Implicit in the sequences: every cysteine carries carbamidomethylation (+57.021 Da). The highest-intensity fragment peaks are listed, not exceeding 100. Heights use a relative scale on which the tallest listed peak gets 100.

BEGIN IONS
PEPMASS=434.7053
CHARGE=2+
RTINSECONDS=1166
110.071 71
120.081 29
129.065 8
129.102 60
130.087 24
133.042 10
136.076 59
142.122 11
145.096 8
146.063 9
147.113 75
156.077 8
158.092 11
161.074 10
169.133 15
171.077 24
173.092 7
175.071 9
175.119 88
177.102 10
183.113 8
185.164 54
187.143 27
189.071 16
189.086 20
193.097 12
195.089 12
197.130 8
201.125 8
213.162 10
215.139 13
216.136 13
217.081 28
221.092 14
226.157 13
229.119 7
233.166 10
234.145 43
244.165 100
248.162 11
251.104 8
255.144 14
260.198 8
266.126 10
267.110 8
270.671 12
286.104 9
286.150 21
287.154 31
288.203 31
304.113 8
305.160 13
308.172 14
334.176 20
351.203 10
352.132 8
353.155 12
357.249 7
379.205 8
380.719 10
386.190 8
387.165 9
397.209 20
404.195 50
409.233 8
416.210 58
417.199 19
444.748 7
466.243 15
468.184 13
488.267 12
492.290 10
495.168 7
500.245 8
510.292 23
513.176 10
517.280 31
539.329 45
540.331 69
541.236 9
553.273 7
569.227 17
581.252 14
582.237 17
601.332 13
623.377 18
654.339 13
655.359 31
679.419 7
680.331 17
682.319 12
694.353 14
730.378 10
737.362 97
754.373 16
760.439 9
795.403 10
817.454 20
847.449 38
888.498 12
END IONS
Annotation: [(129.102, "y1-H2O"), (130.087, "y1-NH3"), (133.042, "C(cam) immonium"), (136.076, "Y immonium"), (147.113, "y1"), (161.074, "a2"), (189.071, "b2"), (226.157, "y2-H2O"), (244.165, "y2"), (334.176, "int GYL"), (352.132, "b3"), (387.165, "y3-NH3"), (404.195, "y3"), (517.280, "y4"), (737.362, "y6")]
Sequences that fit:
  MGYLCPK - confident, 99%
Elemental formula: C38H61N9O10S2 | Precursor error: -2.6 ppm | Cleavages seen: 6 of 6 | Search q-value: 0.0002 | Taxon: Bos taurus | Measured neutral mass: 867.396 Da | Order taken from the database: none
Likely co-fragmented peptide: ITDSAGHILYSK [z=3] - b2 215.139, y2 234.145, y3 397.209, b4 417.199, y4 510.292, y5 623.377, b7 682.319, y6 760.439, b8 795.403, y7 817.454, y8 888.498

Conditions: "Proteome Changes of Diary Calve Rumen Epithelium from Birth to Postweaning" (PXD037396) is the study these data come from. The biological source of the sample is Bos taurus. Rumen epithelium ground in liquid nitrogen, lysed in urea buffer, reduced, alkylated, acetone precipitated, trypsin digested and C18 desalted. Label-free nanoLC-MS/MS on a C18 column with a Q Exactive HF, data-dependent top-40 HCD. Sample conditions: strain: Holstein; material: rumen epithelium. The digestion used trypsin. Which instrument and fragmentation? Q Exactive HF and HCD.